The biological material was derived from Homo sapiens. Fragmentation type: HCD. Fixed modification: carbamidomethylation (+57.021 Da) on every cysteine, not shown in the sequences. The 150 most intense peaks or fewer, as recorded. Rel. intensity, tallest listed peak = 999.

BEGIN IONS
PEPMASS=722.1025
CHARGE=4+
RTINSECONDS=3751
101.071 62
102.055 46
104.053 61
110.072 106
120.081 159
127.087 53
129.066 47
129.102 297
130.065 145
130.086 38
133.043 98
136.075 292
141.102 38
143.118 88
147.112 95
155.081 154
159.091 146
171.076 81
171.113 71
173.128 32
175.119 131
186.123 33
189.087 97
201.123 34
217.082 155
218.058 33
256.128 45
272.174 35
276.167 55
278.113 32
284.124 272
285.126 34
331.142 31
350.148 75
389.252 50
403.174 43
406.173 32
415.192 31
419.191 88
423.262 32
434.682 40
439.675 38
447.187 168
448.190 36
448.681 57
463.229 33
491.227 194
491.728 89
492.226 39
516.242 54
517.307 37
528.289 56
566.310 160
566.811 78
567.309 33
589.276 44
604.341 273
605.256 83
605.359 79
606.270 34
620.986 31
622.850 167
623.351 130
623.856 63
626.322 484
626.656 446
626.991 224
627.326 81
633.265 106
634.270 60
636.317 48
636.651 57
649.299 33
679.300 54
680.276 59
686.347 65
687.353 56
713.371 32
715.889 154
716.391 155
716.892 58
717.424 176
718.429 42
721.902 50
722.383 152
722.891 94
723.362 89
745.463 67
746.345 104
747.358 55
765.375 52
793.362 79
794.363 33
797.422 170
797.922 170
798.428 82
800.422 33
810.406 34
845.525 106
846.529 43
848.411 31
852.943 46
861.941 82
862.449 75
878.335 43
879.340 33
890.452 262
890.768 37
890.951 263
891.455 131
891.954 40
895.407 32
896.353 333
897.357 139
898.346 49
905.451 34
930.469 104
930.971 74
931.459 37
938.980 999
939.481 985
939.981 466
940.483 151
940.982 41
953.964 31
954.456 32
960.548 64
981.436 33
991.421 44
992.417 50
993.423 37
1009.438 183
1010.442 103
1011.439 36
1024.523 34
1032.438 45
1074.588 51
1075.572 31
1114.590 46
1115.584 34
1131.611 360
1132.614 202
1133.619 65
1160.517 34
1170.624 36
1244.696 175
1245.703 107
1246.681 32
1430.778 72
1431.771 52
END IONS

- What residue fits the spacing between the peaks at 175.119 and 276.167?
  Taking the difference yields 101.048, in agreement with threonine (T), residue mass 101.048.

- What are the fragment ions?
  y1 +R	175.119
y2 +T	276.167
y3 +L	389.252
y4 +Q	517.307
y5 +S	604.341
y6 +I	717.424
y7 +K	845.525
y7^2	423.262
y8 +D	960.548
y9 +N	1074.588
y10 +G	1131.611
y10^2	566.310
y11 +L	1244.696
y11^2	622.850
y12 +W	1430.778
y12^2	715.889
y13^2 +Y	797.422
y14^2 +E	861.941
y15^2 +G	890.452
y16^2 +P	938.980
y16^3	626.322
b2 +TD	217.082
b5 +GKN	516.242
b6 +Y	679.300
b8 +CG	896.353
b8^2	448.681
b9 +L	1009.438
y3-H2O^2	186.123
y10-NH3	1114.590
y14-H2O^2	852.943
y16-NH3^2	930.469
b8-H2O	878.335
b8-H2O^2	439.675
b9-H2O	991.421
b9-NH3	992.417
a2	189.087
internal-PG-CO	127.087
internal-GL-CO	143.118
internal-PG	155.081
internal-GL	171.113
internal-IS-CO	173.128
internal-IS	201.123
internal-CG	218.058
internal-NY	278.113
internal-PGE	284.124
internal-CGL	331.142
internal-YW	350.148
internal-DGKN	415.192
internal-PGEY	447.187
internal-GKNY	463.229
internal-PGEYW	633.265
internal-PGEYWL	746.345
imm(Q)	101.071
imm(E)	102.055
imm(C(cam))	133.043
imm(Y)	136.075
imm(W)	159.091
internal-PGE 13C	285.126
internal-PGEY 13C	448.190
y10^2 13C	566.811
y10^2 13C2	567.309
y11^2 13C	623.351
y11^2 13C2	623.856
y16^3 13C	626.656
y16^3 13C2	626.991
y16^3 13C3	627.326
internal-PGEYW 13C	634.270
y12^2 13C	716.391
y12^2 13C2	716.892
y6 13C	718.429
y13^2 13C	797.922
y13^2 13C2	798.428
y7 13C	846.529
y14^2 13C	862.449
b8-H2O 13C	879.340
y15^2 13C	890.951
y15^2 13C2	891.455
y15^2 13C3	891.954
b8 13C	897.357
y16-NH3^2 13C	930.971
y16^2 13C	939.481
y16^2 13C2	939.981
y16^2 13C3	940.483
b9-NH3 13C	993.423
b9 13C	1010.442
b9 13C2	1011.439
y10-NH3 13C	1115.584
y10 13C	1132.614
y10 13C2	1133.619
y11 13C	1245.703
y12 13C	1431.771

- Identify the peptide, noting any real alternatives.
  1. TDGKNYCGLPGEYWLGNDKISQLTR | secure

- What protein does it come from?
  Fibrinogen beta chain (FGB, P02675), residues 310 to 334.